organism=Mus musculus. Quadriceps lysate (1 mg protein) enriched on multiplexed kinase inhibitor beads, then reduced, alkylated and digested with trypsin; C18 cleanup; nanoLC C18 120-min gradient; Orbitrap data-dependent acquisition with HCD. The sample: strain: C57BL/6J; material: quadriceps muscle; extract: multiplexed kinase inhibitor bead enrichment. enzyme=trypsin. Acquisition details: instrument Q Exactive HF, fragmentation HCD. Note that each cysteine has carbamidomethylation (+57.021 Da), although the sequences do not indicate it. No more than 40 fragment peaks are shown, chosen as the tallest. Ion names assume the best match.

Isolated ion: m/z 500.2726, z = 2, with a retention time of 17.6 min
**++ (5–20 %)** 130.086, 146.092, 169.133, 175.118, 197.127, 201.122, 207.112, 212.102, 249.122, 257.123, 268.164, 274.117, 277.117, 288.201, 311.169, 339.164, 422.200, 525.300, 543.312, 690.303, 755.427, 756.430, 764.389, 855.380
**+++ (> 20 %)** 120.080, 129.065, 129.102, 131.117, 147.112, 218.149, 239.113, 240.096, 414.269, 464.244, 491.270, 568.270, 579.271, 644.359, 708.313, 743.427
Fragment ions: 129.10 y(1)-H2O | 130.09 y(1)-NH3 | 147.11 y(1) | 169.13 int(PV-CO) | 197.13 int(PV) | 201.12 y(2)-NH3 | 218.15 y(2) | 239.11 b(2)-H2O | 240.10 b(2)-NH3 | 257.12 b(2) | 268.16 int(PVA) | 339.16 b(3)-NH3 | 414.27 y(4) | 491.27 parent-H2O++ | 525.30 y(5)-H2O | 543.31 y(5) | 568.27 b(5)-H2O | 644.36 y(6) | 743.43 y(7) | 764.39 b(7)-H2O
Putative peptide: QQVTEPVAK (prob. 99%)
Modifications: none | Calculated mass: 998.5397 Da | Precursor mass error: -9.0 ppm | Explained intensity: 55% | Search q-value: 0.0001 | Protein: Titin (Ttn, A2ASS6) | Residues: 10734-10742 | Taxon: Mus musculus | Neutral mass: 998.531 Da | Order not shown by the fragments: P6-V7
Another precursor seems to contribute: GSFEDSTTR [z=2] - 175.12 y(1) | 464.24 y(4) | 579.27 y(5) | 708.31 y(6) | 855.38 y(7)